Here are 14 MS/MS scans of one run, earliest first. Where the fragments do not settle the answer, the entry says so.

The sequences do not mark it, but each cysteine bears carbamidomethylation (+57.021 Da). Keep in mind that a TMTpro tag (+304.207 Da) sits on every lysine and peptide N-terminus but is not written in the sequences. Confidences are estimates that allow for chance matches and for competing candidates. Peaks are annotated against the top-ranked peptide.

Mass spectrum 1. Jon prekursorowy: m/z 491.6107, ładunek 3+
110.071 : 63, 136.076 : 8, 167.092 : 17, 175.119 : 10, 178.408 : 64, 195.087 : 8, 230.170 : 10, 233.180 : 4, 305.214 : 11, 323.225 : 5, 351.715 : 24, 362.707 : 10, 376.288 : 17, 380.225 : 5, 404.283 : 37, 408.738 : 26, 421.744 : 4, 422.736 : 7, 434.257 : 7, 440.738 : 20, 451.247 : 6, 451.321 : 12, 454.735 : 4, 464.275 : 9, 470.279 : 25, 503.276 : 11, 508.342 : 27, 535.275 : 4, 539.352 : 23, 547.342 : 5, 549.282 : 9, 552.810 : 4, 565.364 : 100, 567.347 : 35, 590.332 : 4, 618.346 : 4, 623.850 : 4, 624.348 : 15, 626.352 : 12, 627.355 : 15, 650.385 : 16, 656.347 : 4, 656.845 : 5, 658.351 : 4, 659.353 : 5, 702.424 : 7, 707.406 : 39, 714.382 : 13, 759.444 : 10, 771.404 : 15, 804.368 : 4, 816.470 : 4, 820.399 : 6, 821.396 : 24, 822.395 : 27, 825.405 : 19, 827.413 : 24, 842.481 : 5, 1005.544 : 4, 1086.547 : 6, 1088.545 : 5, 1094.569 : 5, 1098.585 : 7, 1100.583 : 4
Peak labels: 110.071 (immonium H), 136.076 (immonium Y), 167.092 (int. GH-28), 195.087 (int. GH), 305.214 (cleaved tag), 351.715 (y4^2+), 376.288 (a1), 380.225 (y5^2+), 404.283 (b1), 451.321 (y1), 454.735 (b5^2+), 470.279 (p-64^3+), 503.276 (y7-64^2+), 508.342 (y2), 535.275 (y7^2+), 539.352 (a2), 565.364 (y3), 567.347 (b2), 650.385 (b3-64), 702.424 (y4), 707.406 (b4-64), 714.382 (b3), 759.444 (y5), 771.404 (b4), 842.481 (y6-64), 1005.544 (y7-64)
Candidate sequences:
1) VYM[+15.9949]GHGGK	99%
Source protein: Cytosolic non-specific dipeptidase (CNDP2, Q96KP4)

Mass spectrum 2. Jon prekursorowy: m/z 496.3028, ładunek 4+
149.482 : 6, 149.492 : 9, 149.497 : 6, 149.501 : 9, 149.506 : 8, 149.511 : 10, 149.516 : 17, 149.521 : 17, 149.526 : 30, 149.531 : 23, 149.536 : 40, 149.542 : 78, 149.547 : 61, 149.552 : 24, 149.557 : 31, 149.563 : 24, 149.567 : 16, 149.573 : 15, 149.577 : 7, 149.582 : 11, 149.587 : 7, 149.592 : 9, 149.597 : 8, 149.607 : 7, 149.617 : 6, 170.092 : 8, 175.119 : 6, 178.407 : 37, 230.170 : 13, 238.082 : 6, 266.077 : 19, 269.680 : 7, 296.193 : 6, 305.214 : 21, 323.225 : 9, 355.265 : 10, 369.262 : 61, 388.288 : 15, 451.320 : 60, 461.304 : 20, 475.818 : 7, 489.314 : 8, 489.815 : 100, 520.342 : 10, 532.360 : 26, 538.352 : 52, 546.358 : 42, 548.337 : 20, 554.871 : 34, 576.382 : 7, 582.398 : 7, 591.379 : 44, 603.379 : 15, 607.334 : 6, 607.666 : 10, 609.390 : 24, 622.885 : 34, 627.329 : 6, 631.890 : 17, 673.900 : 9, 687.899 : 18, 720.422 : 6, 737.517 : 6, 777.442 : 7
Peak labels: none
Candidate sequences: not identified

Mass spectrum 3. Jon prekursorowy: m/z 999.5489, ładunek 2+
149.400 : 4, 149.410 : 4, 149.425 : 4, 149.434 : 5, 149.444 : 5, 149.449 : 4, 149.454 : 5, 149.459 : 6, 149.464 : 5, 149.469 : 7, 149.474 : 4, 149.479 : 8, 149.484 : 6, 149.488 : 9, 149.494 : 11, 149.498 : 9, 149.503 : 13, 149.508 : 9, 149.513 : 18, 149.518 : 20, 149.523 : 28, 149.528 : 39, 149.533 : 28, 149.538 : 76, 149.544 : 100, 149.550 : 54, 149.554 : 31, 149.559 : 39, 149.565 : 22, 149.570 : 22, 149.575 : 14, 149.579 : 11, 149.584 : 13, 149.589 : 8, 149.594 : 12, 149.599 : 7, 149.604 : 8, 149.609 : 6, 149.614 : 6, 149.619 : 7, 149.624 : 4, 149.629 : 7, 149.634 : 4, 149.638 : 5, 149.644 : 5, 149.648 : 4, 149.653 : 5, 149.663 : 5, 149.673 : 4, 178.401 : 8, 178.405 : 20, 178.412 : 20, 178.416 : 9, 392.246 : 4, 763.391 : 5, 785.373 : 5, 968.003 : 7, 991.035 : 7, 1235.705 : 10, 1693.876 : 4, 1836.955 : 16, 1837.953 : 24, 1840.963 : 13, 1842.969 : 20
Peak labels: none
Candidate sequences: no reliable match

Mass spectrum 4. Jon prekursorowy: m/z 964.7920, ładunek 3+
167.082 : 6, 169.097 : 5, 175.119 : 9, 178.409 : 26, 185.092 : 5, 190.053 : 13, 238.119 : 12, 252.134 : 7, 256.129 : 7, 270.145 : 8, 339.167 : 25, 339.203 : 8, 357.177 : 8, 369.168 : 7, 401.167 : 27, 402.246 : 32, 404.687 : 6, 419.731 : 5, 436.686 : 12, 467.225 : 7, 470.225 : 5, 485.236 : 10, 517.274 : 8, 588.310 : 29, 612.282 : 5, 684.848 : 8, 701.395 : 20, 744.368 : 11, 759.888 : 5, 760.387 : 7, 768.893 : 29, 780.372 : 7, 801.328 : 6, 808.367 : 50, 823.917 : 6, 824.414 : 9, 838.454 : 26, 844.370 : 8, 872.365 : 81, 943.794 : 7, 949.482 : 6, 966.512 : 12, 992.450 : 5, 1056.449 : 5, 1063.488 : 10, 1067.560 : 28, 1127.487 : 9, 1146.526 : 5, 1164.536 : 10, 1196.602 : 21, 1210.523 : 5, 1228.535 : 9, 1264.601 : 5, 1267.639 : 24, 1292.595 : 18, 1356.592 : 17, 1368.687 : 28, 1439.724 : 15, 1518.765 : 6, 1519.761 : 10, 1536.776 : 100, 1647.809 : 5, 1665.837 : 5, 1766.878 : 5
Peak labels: none
Candidate sequences: no peptide assigned

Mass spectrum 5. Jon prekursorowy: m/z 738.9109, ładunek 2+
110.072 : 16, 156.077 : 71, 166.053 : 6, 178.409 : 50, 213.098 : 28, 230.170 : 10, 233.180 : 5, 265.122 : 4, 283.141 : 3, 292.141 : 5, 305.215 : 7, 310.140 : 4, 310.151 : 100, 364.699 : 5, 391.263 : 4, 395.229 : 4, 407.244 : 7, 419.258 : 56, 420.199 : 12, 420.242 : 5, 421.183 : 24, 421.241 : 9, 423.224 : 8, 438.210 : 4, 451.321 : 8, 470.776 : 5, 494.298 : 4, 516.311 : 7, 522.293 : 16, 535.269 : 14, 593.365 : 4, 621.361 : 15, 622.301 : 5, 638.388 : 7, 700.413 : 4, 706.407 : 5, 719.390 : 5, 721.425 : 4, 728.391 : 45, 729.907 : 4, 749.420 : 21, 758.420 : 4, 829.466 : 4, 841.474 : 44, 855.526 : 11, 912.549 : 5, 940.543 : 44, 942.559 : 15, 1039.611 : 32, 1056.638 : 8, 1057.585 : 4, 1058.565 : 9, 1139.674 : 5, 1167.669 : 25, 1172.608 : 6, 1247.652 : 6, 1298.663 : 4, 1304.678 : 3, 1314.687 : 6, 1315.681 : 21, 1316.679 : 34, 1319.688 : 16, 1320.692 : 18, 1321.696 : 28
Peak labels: 110.072 (immonium H), 156.077 (y1), 213.098 (y2), 283.141 (int. QPG), 292.141 (y3-18), 305.215 (cleaved tag), 310.140 (int. PPD), 310.151 (y3), 391.263 (a1), 419.258 (b1), 420.199 (y4-18), 421.183 (y4-17), 423.224 (int. PPDI), 438.210 (y4), 516.311 (b2), 522.293 (int. PPDIV), 621.361 (int. PPDIVV), 728.391 (b4), 729.907 (p-18^2+), 841.474 (b5), 912.549 (a6), 940.543 (b6), 1039.611 (b7), 1058.565 (y10), 1139.674 (a8), 1167.669 (b8)
Candidate sequences:
1) NPPDIVVQPGH	99%
Source protein: Myelin protein zero-like protein 1 (MPZL1, O95297)

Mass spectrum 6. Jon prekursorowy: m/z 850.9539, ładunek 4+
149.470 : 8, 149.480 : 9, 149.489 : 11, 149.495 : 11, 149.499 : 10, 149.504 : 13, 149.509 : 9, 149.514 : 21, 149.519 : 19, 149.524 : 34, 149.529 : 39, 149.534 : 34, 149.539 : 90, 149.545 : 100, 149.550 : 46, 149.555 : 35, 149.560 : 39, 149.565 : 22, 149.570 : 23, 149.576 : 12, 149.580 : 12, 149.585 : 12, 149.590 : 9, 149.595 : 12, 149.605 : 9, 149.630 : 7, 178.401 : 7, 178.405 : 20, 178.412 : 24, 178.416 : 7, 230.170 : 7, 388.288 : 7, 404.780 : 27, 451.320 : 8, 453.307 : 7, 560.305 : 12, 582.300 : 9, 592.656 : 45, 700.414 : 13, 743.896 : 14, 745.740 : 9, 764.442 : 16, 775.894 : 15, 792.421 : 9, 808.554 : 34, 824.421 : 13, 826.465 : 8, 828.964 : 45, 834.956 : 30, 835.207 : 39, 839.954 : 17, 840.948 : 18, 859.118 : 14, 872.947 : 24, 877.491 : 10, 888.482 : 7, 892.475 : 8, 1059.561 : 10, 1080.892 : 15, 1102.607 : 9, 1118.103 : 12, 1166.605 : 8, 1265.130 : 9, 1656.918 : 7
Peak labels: none
Candidate sequences: no confident match

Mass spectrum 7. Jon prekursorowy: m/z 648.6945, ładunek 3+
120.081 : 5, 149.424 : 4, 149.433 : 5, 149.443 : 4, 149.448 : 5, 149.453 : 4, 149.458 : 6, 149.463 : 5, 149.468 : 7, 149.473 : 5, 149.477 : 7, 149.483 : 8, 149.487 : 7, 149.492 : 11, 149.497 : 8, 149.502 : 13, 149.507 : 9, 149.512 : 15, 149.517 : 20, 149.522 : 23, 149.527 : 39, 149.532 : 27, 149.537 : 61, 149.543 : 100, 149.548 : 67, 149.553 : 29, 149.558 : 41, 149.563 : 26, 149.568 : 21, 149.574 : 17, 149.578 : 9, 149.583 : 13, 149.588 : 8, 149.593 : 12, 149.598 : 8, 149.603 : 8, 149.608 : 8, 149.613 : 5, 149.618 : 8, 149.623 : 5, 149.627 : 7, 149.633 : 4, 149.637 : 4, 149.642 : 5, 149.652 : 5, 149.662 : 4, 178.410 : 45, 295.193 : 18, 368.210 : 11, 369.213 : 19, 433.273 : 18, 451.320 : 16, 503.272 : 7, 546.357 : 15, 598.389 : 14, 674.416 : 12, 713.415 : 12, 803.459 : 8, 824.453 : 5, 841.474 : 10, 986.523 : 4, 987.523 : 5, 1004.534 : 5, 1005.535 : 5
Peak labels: 120.081 (immonium F), 433.273 (b1), 451.320 (y1), 546.357 (b2), 598.389 (y2), 674.416 (b3), 713.415 (y3), 803.459 (b4), 824.453 (y4-17), 841.474 (y4), 986.523 (b6-18), 987.523 (b6-18 13C), 1004.534 (b6), 1005.535 (b6 13C)
Candidate sequences:
1) QIQENSVQDFK	90%
Source protein: Ubiquitin carboxyl-terminal hydrolase 33 (USP33, Q8TEY7)

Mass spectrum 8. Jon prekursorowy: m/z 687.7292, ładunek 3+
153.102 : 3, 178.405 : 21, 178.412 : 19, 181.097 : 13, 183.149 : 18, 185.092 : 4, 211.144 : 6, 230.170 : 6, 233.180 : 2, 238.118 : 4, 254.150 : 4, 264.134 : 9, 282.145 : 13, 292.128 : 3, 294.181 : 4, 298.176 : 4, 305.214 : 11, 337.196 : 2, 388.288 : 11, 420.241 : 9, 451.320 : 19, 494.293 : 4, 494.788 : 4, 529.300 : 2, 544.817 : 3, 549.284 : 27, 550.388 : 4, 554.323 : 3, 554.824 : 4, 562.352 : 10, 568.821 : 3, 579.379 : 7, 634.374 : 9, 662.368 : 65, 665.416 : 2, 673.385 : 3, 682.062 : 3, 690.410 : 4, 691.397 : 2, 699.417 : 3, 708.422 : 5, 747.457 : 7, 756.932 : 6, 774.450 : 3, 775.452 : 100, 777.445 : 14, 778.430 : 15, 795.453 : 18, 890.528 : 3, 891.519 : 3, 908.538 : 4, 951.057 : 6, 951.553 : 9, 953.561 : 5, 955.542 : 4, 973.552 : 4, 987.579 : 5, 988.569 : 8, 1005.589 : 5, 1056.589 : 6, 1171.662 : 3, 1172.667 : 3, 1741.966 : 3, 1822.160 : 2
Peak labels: none
Candidate sequences: unidentified

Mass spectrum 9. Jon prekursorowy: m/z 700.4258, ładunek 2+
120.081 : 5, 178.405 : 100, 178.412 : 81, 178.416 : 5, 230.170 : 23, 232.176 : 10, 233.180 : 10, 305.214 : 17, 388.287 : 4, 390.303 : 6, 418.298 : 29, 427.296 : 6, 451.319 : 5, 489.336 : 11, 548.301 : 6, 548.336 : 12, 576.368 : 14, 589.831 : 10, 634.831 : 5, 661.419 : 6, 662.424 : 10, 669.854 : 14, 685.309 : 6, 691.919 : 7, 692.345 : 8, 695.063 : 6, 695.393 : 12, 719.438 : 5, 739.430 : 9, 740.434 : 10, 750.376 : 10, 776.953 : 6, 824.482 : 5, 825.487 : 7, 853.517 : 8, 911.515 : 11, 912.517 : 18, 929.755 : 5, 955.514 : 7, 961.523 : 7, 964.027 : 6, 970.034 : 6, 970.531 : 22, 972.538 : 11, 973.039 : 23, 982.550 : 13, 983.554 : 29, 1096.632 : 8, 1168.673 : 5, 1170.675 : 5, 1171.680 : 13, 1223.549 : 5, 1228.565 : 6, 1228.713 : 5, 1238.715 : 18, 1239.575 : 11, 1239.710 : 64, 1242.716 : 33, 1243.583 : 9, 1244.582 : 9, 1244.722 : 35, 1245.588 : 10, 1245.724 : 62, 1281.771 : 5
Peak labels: 305.214 (cleaved tag), 390.303 (a1), 418.298 (b1), 451.319 (y1), 489.336 (b2), 548.336 (y2), 576.368 (b3), 661.419 (y3), 739.430 (b4), 824.482 (y4), 911.515 (y5), 982.550 (y6)
Candidate sequences:
1) LASYLD[-18.0106]K	40%
2) something else	60%

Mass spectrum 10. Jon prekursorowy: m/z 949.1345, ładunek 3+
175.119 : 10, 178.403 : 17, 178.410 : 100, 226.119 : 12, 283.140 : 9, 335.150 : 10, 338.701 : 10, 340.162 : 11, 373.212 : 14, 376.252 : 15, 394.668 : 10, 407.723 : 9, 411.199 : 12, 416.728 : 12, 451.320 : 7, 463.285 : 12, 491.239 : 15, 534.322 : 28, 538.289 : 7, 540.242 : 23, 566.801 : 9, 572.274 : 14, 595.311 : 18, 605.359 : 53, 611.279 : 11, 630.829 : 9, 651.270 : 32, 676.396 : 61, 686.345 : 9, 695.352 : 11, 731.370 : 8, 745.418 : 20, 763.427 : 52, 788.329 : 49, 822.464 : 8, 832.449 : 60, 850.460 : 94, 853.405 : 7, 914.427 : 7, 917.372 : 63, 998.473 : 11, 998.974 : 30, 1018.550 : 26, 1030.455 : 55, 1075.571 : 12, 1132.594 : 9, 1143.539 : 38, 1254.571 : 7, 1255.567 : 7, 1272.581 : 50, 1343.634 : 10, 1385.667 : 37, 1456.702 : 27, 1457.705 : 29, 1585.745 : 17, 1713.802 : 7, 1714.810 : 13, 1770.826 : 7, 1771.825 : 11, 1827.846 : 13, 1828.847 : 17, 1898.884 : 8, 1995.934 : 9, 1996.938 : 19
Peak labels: 175.119 (y1), 226.119 (int. PAG), 283.140 (int. PAGG), 335.150 (y2), 340.162 (int. PAGGG), 376.252 (b1), 394.668 (y6^2+), 411.199 (int. PAGGGA), 463.285 (b2), 491.239 (y4), 534.322 (b3), 572.274 (y9^2+), 605.359 (b4), 651.270 (y5), 676.396 (b5), 745.418 (b6-18), 763.427 (b6), 788.329 (y6), 822.464 (a7), 832.449 (b7-18), 850.460 (b7), 914.427 (y17^2+), 917.372 (y7), 998.473 (y19^2+), 1018.550 (b9), 1030.455 (y8), 1075.571 (b10), 1132.594 (b11), 1143.539 (y9), 1254.571 (y10-18), 1255.567 (y10-17), 1272.581 (y10), 1385.667 (y11), 1456.702 (y12), 1457.705 (y12 13C), 1585.745 (y13), 1713.802 (y15), 1714.810 (y15 13C), 1770.826 (y16), 1771.825 (y16 13C), 1827.846 (y17), 1828.847 (y17 13C), 1898.884 (y18), 1995.934 (y19), 1996.938 (y19 13C)
Candidate sequences:
1) ASAAASSPAGGGAEALELLEHCGVCR	99%
Source protein: Transcription intermediary factor 1-beta (TRIM28, Q13263)

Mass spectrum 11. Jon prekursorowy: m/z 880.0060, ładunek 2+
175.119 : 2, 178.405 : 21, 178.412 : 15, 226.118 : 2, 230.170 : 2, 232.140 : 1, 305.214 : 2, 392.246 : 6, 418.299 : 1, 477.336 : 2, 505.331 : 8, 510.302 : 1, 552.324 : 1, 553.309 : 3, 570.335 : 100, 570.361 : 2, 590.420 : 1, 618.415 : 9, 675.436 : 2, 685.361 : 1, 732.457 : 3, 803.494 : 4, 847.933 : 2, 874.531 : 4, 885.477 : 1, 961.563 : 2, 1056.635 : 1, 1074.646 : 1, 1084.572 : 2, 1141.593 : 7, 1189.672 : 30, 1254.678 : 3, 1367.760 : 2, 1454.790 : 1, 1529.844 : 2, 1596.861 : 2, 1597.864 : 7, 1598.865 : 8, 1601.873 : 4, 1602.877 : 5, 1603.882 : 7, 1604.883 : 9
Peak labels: 175.119 (y1), 226.118 (int. PGA), 232.140 (y2), 305.214 (cleaved tag), 392.246 (b1), 477.336 (a2), 505.331 (b2), 553.309 (y6-17), 570.335 (y6), 590.420 (a3), 618.415 (b3), 675.436 (b4), 685.361 (y7), 732.457 (b5), 803.494 (b6), 874.531 (b7), 885.477 (y9), 961.563 (b8), 1056.635 (b9-18), 1074.646 (b9), 1084.572 (y12), 1141.593 (y13), 1189.672 (b10), 1254.678 (y14), 1367.760 (y15)
Candidate sequences:
1) SLIGGAASLDPGALGR	99%
Source protein: Neutral amino acid transporter B(0) (SLC1A5, Q15758)

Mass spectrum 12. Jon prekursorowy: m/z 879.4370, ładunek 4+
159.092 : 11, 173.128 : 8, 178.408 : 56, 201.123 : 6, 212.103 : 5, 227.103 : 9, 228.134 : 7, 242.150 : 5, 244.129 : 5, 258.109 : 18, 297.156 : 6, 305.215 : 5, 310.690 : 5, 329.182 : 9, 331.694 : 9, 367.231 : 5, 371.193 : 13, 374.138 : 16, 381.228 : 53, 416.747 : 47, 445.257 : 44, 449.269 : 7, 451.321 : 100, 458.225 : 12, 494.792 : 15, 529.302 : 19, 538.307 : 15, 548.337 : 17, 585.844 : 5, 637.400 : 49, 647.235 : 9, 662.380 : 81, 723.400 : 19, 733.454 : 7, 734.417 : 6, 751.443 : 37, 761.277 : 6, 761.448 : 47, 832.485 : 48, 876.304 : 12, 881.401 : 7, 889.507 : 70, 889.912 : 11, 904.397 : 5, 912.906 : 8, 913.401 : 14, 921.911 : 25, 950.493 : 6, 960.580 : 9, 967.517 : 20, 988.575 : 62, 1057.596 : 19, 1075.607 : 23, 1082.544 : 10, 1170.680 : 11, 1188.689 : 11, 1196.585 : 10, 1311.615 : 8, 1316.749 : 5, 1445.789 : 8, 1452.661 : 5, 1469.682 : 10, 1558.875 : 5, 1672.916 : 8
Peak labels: 228.134 (int. GAV), 242.150 (int. AVA), 305.215 (cleaved tag), 451.321 (y1), 662.380 (b4), 733.454 (a5), 761.448 (b5), 832.485 (b6), 1311.615 (b23-18^2+)
Candidate sequences:
1) TQGAVARM[+15.9949]QEDRDGSCSTVGGVGYGDSK at M+2	60%
2) something else	40%

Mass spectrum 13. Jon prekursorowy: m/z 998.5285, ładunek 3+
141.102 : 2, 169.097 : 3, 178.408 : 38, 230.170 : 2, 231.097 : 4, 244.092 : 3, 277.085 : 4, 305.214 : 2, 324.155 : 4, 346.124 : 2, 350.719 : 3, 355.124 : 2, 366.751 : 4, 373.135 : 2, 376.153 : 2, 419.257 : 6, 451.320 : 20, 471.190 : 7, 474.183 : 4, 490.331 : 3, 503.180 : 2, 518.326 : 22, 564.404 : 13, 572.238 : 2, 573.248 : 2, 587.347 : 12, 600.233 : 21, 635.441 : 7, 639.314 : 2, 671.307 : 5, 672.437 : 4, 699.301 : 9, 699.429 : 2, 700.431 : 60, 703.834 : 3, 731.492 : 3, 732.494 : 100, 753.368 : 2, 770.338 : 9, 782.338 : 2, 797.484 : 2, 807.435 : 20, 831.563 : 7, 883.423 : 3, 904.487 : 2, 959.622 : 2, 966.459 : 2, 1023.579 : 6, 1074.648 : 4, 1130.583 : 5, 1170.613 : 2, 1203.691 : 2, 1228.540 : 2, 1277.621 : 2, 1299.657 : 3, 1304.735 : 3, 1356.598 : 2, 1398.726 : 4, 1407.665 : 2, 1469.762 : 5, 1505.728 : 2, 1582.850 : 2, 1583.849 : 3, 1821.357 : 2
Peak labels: none
Candidate sequences: no peptide assigned

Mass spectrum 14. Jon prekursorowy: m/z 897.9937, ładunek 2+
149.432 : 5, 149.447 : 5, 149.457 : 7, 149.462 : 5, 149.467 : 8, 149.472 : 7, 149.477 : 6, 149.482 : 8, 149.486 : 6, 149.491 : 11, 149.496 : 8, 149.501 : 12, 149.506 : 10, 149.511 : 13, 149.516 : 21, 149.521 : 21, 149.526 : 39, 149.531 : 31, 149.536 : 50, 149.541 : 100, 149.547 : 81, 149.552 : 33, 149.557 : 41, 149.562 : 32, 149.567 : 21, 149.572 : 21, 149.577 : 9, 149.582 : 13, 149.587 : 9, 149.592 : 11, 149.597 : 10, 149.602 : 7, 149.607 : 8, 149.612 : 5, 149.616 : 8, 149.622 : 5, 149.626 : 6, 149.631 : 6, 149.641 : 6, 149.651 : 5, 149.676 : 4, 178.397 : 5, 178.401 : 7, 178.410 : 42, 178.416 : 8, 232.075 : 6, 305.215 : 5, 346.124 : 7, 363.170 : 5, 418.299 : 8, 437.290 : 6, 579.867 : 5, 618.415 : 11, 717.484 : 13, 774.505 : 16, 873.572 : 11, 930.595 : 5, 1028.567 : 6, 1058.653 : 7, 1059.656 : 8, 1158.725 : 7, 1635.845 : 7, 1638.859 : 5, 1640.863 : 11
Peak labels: 305.215 (cleaved tag), 363.170 (y3), 418.299 (b1), 618.415 (b3), 717.484 (b4), 774.505 (b5), 873.572 (b6), 930.595 (b7), 1058.653 (b8), 1059.656 (b8 13C)
Candidate sequences:
1) ITVVGVGQVGM[+15.9949]ACAI	90%
Source protein: L-lactate dehydrogenase B chain (LDHB, P07195)

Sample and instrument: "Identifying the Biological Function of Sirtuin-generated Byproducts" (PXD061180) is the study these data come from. organism=Homo sapiens. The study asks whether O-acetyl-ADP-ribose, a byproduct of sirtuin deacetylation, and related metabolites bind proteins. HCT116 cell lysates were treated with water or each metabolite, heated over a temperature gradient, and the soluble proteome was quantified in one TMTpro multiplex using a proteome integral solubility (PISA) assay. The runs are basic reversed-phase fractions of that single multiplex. Experimental condition: strain: HCT116; material: cell lysate; extract: soluble fraction after 48-58 °C heat gradient; multiplexed treatments: water control, O-acetyl-ADP-ribose, ADP-ribose, nicotinamide, NAD, AMP (1 mM each). Enzymatic digestion was performed using trypsin. MS2 spectra: HCD, acquired on Orbitrap Fusion Lumos.